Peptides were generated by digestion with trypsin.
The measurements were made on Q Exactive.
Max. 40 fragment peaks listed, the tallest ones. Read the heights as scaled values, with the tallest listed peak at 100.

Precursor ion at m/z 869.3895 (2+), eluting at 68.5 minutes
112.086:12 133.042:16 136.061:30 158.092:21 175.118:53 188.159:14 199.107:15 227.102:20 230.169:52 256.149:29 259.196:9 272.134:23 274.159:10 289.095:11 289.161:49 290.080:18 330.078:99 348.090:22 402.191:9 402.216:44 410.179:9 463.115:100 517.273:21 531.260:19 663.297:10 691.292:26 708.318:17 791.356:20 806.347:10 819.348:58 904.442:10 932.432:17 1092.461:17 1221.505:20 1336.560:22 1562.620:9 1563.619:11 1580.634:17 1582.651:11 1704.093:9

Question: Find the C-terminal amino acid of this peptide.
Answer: R, arginine.

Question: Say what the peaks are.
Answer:
819.348  b5
175.118  y1
230.169  cleaved tag
289.161  y2
402.216  b2
691.292  b4
272.134  y2-NH3
1336.560  y10
158.092  y1-NH3
517.273  y4
791.356  a5
1221.505  b8
531.260  b3
290.080  int. EC[+57.0215]
1092.461  b7
932.432  b6
133.042  imm C(cam)
112.086  imm R-NH3
289.095  int. C[+57.0215]Q
806.347  y6
663.297  a4
904.442  a6
259.196  a1

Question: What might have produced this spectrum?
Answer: [+229.1629]-GDEC[+57.0215]QLC[+57.0215]EVENR, confident, 99%

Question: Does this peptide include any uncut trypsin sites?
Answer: Zero missed sites.

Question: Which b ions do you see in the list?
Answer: b2, b3, b4, b5, b6, b7 and b8.

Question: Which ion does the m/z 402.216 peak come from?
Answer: What appears at m/z 402.216 is b2, namely the first 2 residues (GD), charge 1+.

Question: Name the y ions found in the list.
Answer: y1, y2, y4, y6 and y10.